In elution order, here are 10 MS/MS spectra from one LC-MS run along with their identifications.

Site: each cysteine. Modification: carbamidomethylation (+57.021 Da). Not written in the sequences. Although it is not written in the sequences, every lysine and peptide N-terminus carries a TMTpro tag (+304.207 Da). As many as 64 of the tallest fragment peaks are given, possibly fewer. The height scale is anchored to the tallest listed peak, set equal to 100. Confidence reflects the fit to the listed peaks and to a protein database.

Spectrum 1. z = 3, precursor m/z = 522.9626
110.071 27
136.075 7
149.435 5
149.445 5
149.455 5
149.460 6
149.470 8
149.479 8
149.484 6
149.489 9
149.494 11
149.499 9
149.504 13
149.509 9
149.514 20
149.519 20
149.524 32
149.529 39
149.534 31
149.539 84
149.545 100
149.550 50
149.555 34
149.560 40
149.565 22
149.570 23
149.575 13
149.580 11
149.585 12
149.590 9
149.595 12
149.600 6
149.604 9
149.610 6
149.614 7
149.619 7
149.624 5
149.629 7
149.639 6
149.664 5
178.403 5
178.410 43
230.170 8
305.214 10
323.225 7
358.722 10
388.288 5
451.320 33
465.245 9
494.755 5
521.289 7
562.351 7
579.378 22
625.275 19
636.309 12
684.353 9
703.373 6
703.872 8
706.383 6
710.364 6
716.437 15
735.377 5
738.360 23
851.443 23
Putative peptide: CCLLHQK [confident]
Stretches of unproven order: none
What each peak is: 451.320 [y1] | 579.378 [y2] | 716.437 [y3] | 358.722 [y3²⁺] | 465.245 [b1] | 625.275 [b2] | 738.360 [b3] | 851.443 [b4] | 494.755 [b5²⁺] | 562.351 [y2-NH3] | 710.364 [a3] | 110.071 [imm H] | 305.214 [intact tag]

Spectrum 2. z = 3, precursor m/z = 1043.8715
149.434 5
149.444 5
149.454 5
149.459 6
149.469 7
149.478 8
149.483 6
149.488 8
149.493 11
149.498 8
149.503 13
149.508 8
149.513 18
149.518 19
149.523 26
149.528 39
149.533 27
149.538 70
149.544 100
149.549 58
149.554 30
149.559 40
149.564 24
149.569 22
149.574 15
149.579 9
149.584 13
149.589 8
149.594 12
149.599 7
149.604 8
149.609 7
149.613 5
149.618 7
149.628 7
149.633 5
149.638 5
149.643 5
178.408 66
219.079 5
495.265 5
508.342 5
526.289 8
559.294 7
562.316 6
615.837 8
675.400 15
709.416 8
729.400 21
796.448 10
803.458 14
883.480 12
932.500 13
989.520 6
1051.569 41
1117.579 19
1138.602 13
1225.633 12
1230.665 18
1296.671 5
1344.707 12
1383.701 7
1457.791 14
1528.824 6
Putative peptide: QEIQEGQINIAM[Oxidation]ASASSPASSGGSGK [confident]
Stretches of unproven order: Q1-E2, M12-A13, P18-A19, G22-S24, G25-K26
What each peak is: 508.342 [y2] | 709.416 [y5] | 796.448 [y6] | 883.480 [y7] | 1051.569 [y9] | 526.289 [y9²⁺] | 1138.602 [y10] | 1225.633 [y11] | 1296.671 [y12] | 1383.701 [y13] | 562.316 [b2] | 675.400 [b3] | 803.458 [b4] | 932.500 [b5] | 989.520 [b6] | 1117.579 [b7] | 1230.665 [b8] | 1344.707 [b9] | 1457.791 [b10] | 1528.824 [b11]

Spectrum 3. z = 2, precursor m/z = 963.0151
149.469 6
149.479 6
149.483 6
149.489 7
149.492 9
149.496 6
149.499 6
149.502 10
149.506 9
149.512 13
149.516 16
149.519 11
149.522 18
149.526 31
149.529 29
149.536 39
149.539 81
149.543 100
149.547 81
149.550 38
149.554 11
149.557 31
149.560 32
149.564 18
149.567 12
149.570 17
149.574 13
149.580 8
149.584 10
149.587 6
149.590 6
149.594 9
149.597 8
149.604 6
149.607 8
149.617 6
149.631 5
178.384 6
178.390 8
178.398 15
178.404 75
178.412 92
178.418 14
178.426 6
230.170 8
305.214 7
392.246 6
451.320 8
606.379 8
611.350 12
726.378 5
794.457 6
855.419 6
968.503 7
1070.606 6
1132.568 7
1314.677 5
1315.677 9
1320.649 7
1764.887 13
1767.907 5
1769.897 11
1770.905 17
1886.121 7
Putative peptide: STLSTYLEDCK [fairly confident]
Stretches of unproven order: T2-L3, S4-T5
What each peak is: 451.320 [y1] | 611.350 [y2] | 726.378 [y3] | 855.419 [y4] | 968.503 [y5] | 392.246 [b1] | 606.379 [b3] | 794.457 [b5] | 1070.606 [b7] | 1314.677 [b9] | 305.214 [intact tag]

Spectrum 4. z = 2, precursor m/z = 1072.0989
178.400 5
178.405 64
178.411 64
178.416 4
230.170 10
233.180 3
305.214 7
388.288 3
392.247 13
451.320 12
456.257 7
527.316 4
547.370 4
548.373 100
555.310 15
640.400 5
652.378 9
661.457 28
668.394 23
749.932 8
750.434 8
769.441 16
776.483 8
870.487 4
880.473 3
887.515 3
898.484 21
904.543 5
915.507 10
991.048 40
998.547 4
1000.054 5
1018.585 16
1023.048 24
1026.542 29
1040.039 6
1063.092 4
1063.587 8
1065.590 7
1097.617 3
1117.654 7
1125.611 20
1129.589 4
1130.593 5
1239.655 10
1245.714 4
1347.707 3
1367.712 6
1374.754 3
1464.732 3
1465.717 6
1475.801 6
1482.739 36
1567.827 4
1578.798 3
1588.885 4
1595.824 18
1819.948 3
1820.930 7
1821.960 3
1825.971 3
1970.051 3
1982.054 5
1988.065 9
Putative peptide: SYLTEQVNQDLPK [confident]
Stretches of unproven order: none
What each peak is: 451.320 [y1] | 548.373 [y2] | 661.457 [y3] | 776.483 [y4] | 904.543 [y5] | 1018.585 [y6] | 1117.654 [y7] | 1245.714 [y8] | 1374.754 [y9] | 1475.801 [y10] | 1588.885 [y11] | 392.247 [b1] | 555.310 [b2] | 668.394 [b3] | 769.441 [b4] | 898.484 [b5] | 1026.542 [b6] | 1125.611 [b7] | 1239.655 [b8] | 1367.712 [b9] | 1482.739 [b10] | 1595.824 [b11] | 887.515 [y5-NH3] | 880.473 [b5-H2O] | 1464.732 [b10-H2O] | 1465.717 [b10-NH3] | 1578.798 [b11-NH3] | 527.316 [a2] | 640.400 [a3] | 870.487 [a5] | 998.547 [a6] | 1097.617 [a7] | 1567.827 [a11] | 1063.092 [p-H2O²⁺] | 1063.587 [p-NH3²⁺] | 305.214 [intact tag]

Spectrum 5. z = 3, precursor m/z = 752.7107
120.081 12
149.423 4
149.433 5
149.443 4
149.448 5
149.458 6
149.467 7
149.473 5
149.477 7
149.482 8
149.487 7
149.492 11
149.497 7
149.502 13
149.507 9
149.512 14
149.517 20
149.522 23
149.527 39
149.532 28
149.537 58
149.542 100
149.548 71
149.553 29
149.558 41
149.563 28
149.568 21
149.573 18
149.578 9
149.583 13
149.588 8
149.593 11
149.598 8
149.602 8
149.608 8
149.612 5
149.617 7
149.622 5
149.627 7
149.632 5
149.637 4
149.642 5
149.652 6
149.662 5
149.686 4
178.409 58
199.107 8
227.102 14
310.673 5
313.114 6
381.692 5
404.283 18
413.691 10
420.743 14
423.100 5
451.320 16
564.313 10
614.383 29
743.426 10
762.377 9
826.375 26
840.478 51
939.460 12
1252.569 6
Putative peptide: VCM[Oxidation]DLNDTFPEYK [confident]
Stretches of unproven order: M3-D4, N6-F9
What each peak is: 451.320 [y1] | 614.383 [y2] | 743.426 [y3] | 840.478 [y4] | 420.743 [y4²⁺] | 404.283 [b1] | 564.313 [b2] | 826.375 [b4] | 939.460 [b5] | 762.377 [b4-CH4SO] | 120.081 [imm F]

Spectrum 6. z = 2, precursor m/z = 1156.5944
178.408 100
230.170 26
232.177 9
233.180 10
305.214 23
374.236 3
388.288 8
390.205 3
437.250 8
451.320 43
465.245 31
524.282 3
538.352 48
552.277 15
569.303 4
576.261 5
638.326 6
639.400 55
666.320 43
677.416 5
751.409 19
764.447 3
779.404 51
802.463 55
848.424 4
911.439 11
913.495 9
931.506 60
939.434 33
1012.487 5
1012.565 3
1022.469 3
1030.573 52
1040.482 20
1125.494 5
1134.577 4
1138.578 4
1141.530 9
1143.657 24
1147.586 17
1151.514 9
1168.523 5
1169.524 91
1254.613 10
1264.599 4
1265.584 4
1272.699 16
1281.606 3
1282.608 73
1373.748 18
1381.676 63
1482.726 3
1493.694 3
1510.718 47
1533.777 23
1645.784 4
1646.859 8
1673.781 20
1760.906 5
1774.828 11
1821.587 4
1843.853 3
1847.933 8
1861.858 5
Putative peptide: CSNLCTEIVEYTSK [confident]
Stretches of unproven order: none
What each peak is: 451.320 [y1] | 538.352 [y2] | 639.400 [y3] | 802.463 [y4] | 931.506 [y5] | 1030.573 [y6] | 1143.657 [y7] | 1272.699 [y8] | 1373.748 [y9] | 1533.777 [y10] | 1646.859 [y11] | 1760.906 [y12] | 1847.933 [y13] | 465.245 [b1] | 552.277 [b2] | 666.320 [b3] | 779.404 [b4] | 939.434 [b5] | 1040.482 [b6] | 1169.524 [b7] | 1282.608 [b8] | 1381.676 [b9] | 1510.718 [b10] | 1673.781 [b11] | 1774.828 [b12] | 1861.858 [b13] | 913.495 [y5-H2O] | 1012.565 [y6-H2O] | 1022.469 [b6-H2O] | 1151.514 [b7-H2O] | 1264.599 [b8-H2O] | 1265.584 [b8-NH3] | 1493.694 [b10-NH3] | 1843.853 [b13-H2O] | 437.250 [a1] | 524.282 [a2] | 638.326 [a3] | 751.409 [a4] | 911.439 [a5] | 1012.487 [a6] | 1141.530 [a7] | 1254.613 [a8] | 1482.726 [a10] | 1645.784 [a11] | 1147.586 [p-H2O²⁺] | 305.214 [intact tag]

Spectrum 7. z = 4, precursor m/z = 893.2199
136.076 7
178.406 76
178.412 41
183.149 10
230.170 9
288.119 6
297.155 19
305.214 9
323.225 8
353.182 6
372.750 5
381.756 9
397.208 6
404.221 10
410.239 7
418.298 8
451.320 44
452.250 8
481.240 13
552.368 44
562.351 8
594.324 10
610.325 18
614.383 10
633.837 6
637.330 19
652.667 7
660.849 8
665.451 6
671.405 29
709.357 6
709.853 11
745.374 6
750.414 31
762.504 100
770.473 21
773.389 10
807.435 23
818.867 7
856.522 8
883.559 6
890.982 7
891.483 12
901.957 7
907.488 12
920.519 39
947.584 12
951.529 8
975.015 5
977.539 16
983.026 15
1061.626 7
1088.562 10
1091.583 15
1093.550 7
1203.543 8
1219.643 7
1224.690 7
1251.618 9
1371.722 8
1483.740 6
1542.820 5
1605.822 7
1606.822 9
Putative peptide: M[Oxidation]GQLGLGNQTDAVPSPAQIM[Oxidation]YNGQPITK [confident]
Stretches of unproven order: G2-Q3, T10-V13, P14-S15, P16-I19, G23-Q24
What each peak is: 451.320 [y1] | 552.368 [y2] | 665.451 [y3] | 762.504 [y4] | 381.756 [y4²⁺] | 947.584 [y6] | 1061.626 [y7] | 1224.690 [y8] | 1371.722 [y9] | 890.982 [y13²⁺] | 983.026 [y15²⁺] | 452.250 [b1] | 637.330 [b3] | 750.414 [b4] | 807.435 [b5] | 920.519 [b6] | 977.539 [b7] | 1091.583 [b8] | 1219.643 [b9] | 1605.822 [b13] | 372.750 [y4-H2O²⁺] | 856.522 [b6-CH4SO] | 288.119 [internal TDA] | 297.155 [internal PAQ] | 353.182 [internal PSPA] | 410.239 [internal PAQI] | 481.240 [internal PSPAQ] | 594.324 [internal PSPAQI] | 136.076 [imm Y] | 305.214 [intact tag] | 891.483 [y13²⁺+i] | 1606.822 [b13+i]

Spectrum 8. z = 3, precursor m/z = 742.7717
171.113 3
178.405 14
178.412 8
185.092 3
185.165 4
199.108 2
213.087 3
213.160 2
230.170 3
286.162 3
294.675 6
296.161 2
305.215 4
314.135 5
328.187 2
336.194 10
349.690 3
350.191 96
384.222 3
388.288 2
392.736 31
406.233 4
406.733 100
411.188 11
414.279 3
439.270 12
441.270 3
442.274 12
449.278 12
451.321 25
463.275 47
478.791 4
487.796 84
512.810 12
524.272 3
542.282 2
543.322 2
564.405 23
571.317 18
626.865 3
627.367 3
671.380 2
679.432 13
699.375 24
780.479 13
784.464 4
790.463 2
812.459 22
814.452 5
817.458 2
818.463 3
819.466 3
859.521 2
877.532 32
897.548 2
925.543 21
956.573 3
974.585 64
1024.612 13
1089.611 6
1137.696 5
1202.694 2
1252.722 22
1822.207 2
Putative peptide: HEQILVLDPPTDLK [confident]
Stretches of unproven order: none
What each peak is: 451.321 [y1] | 564.405 [y2] | 679.432 [y3] | 780.479 [y4] | 877.532 [y5] | 439.270 [y5²⁺] | 974.585 [y6] | 487.796 [y6²⁺] | 1089.611 [y7] | 1202.694 [y8] | 442.274 [b1] | 571.317 [b2] | 286.162 [b2²⁺] | 699.375 [b3] | 350.191 [b3²⁺] | 812.459 [b4] | 406.733 [b4²⁺] | 925.543 [b5] | 463.275 [b5²⁺] | 1024.612 [b6] | 512.810 [b6²⁺] | 1137.696 [b7] | 1252.722 [b8] | 626.865 [b8²⁺] | 859.521 [y5-H2O] | 956.573 [y6-H2O] | 478.791 [y6-H2O²⁺] | 414.279 [a1] | 543.322 [a2] | 671.380 [a3] | 784.464 [a4] | 897.548 [a5] | 171.113 [internal PT-CO] | 185.092 [internal DP-CO] | 185.165 [internal LV-CO] | 199.108 [internal PT] | 213.087 [internal DP] | 213.160 [internal LV] | 296.161 [internal PPT] | 314.135 [internal PTD] | 328.187 [internal VLD] | 411.188 [internal DPPT] | 441.270 [internal LVLD] | 524.272 [internal PPTDL] | 305.215 [intact tag] | 627.367 [b8²⁺+i]

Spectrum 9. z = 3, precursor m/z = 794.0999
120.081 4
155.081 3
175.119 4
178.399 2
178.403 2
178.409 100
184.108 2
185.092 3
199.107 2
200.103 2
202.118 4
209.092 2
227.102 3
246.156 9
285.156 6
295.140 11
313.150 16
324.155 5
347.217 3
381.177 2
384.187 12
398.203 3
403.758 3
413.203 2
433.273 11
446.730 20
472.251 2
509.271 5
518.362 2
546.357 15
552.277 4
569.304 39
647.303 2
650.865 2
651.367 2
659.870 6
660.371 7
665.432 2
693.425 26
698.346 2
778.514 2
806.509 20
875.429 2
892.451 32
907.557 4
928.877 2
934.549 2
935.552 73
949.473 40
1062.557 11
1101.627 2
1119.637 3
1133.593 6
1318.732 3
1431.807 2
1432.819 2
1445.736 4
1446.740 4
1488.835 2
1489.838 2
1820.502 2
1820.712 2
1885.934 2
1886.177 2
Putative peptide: QLFLEPSQALGPPEPPEAR [confident]
Stretches of unproven order: P6-S7, P16-E17
What each peak is: 175.119 [y1] | 246.156 [y2] | 472.251 [y4] | 569.304 [y5] | 285.156 [y5²⁺] | 698.346 [y6] | 398.203 [y7²⁺] | 892.451 [y8] | 446.730 [y8²⁺] | 949.473 [y9] | 1062.557 [y10] | 1133.593 [y11] | 1445.736 [y14] | 433.273 [b1] | 546.357 [b2] | 693.425 [b3] | 806.509 [b4] | 935.552 [b5] | 1119.637 [b7] | 1318.732 [b9] | 1431.807 [b10] | 1488.835 [b11] | 552.277 [y5-NH3] | 875.429 [y8-NH3] | 1101.627 [b7-H2O] | 518.362 [a2] | 665.432 [a3] | 778.514 [a4] | 907.557 [a5] | 155.081 [internal GP] | 185.092 [internal PS] | 199.107 [internal EP-CO] | 200.103 [internal QA] | 209.092 [internal EP-H2O] | 227.102 [internal EP] | 295.140 [internal PSQ-H2O] | 313.150 [internal PSQ] | 324.155 [internal PPE] | 381.177 [internal GPPE] | 384.187 [internal PSQA] | 647.303 [internal PPEPPE] | 120.081 [imm F] | 1432.819 [b10+i] | 1446.740 [y14+i] | 1489.838 [b11+i]

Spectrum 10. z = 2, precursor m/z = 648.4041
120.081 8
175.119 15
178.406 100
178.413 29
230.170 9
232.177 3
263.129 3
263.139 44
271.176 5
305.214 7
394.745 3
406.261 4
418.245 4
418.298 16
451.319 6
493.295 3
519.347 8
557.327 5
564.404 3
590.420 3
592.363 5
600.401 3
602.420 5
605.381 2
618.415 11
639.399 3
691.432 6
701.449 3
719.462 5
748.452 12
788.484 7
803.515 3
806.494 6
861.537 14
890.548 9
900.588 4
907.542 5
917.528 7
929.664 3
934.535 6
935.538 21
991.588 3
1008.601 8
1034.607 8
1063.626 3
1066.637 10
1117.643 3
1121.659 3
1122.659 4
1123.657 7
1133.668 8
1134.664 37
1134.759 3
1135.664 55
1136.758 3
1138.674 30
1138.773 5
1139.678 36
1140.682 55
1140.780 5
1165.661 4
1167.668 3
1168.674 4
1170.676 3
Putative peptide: TSVVGLFLR [fairly confident]
Stretches of unproven order: none
What each peak is: 175.119 [y1] | 605.381 [y5] | 803.515 [y7] | 890.548 [y8] | 406.261 [b1] | 493.295 [b2] | 592.363 [b3] | 691.432 [b4] | 748.452 [b5] | 861.537 [b6] | 1008.601 [b7] | 271.176 [y2-NH3] | 418.245 [y3-NH3] | 639.399 [p-H2O²⁺] | 120.081 [imm F] | 305.214 [intact tag]

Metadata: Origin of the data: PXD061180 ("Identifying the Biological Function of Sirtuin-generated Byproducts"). The sample was obtained from Homo sapiens. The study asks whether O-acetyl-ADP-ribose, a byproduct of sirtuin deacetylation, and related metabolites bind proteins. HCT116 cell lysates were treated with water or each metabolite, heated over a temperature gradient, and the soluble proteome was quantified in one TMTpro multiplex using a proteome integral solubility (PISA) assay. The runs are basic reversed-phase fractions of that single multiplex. Recorded for this sample: strain: HCT116; material: cell lysate; extract: soluble fraction after 48-58 °C heat gradient; multiplexed treatments: water control, O-acetyl-ADP-ribose, ADP-ribose, nicotinamide, NAD, AMP (1 mM each). Cleaved with trypsin. Note that the data were acquired on Orbitrap Fusion Lumos with HCD fragmentation.